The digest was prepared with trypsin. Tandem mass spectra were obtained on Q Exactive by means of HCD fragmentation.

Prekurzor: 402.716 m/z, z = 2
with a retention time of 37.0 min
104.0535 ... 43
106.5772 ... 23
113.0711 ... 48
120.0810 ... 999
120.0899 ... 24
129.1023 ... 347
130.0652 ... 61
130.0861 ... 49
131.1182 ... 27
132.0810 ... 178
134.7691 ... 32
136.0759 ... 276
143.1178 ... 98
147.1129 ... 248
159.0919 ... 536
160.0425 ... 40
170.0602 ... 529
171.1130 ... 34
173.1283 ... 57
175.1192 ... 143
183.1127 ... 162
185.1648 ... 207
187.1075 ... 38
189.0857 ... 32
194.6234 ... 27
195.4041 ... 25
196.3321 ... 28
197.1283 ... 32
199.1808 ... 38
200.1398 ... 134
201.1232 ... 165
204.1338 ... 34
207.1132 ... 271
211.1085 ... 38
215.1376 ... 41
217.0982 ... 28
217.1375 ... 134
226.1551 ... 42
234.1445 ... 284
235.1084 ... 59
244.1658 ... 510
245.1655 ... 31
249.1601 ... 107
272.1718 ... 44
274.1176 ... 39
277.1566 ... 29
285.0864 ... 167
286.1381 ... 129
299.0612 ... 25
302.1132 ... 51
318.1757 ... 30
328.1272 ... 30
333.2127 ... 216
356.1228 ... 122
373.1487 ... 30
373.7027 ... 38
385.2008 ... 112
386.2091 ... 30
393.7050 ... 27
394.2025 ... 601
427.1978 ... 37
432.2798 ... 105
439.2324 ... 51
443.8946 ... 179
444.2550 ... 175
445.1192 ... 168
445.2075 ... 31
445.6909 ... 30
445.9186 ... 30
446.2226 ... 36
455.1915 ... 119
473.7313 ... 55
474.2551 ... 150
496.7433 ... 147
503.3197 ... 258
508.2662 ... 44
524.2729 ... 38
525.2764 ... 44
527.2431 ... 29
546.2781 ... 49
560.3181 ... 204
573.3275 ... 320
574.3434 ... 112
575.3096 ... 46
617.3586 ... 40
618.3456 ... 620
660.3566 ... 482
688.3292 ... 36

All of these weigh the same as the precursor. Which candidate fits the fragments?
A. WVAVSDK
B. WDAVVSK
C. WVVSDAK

Answer: B

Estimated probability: 99%
Fragment matches: 147.1129 = y1, 234.1445 = y2, 333.2127 = y3, 432.2798 = y4, 503.3197 = y5, 618.3456 = y6, 302.1132 = b2, 373.1487 = b3, 129.1023 = y1-H2O, 130.0861 = y1-NH3, 274.1176 = a2, 394.2025 = prec-NH3++, 286.1381 = internal-DAV, 159.0919 = imm. W